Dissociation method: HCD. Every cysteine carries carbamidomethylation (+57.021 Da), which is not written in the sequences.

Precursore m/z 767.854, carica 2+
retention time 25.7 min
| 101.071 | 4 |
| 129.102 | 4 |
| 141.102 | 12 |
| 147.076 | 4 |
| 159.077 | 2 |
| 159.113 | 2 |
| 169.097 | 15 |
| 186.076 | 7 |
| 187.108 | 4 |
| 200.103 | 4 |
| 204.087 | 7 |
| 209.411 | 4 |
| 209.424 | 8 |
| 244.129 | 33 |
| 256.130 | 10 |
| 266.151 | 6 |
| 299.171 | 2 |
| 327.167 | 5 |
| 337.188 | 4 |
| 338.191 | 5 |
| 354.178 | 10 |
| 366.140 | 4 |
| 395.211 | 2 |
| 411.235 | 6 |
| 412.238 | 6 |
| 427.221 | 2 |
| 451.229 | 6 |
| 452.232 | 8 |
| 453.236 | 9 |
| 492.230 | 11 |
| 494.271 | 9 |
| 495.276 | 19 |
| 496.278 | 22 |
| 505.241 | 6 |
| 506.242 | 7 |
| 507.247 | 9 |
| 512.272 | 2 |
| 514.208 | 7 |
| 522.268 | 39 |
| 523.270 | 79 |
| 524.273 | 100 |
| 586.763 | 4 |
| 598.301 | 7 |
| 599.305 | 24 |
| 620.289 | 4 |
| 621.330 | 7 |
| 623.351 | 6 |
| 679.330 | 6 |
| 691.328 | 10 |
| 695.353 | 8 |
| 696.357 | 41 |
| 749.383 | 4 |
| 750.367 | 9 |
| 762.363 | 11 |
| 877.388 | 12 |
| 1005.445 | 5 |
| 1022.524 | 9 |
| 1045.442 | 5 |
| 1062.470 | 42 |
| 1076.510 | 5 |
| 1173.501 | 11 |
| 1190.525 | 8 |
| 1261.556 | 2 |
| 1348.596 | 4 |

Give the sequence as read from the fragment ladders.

Converting the precursor at m/z 767.854 (2+) to neutral mass gives 1533.693 Da.

y series | from C-terminus | start H2O + H+ (19.018):
y? 492.230: +473.212 = residues not identified by this step
y? 620.289: +128.059 = Q
y? 691.328: +71.039 = A
y? 762.363: +71.035 = A
y? 877.388: +115.025 = D
y? 1005.445: +128.057 = Q
y? 1062.470: +57.025 = G
y? 1190.525: +128.055 = Q
y? 1261.556: +71.031 = A
y? 1348.596: +87.040 = S
MH+ - last y ion: 186.10 = possibly S + V

These singly charged ions give only part of the sequence: [gap 186.10]SAQGQDAAQ[gap 473.212].

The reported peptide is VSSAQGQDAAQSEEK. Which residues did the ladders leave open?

VS weighs 186.100, for the gap of 186.10.
SEEK weighs 473.212, for the gap of 473.212.
Whole peptide: calculated 1533.691 Da, measured 1533.693.

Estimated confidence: almost certain
Marked peaks: 492.230 [y4] | 620.289 [y5] | 691.328 [y6] | 762.363 [y7] | 877.388 [y8] | 1005.445 [y9] | 1062.470 [y10] | 1190.525 [y11] | 1261.556 [y12] | 1348.596 [y13] | 187.108 [b2] | 129.102 [y1-H2O] | 1045.442 [y10-NH3] | 1173.501 [y11-NH3] | 586.763 [y11-H2O²⁺] | 169.097 [b2-H2O] | 256.130 [b3-H2O] | 327.167 [b4-H2O] | 159.113 [a2] | 101.071 [imm. Q]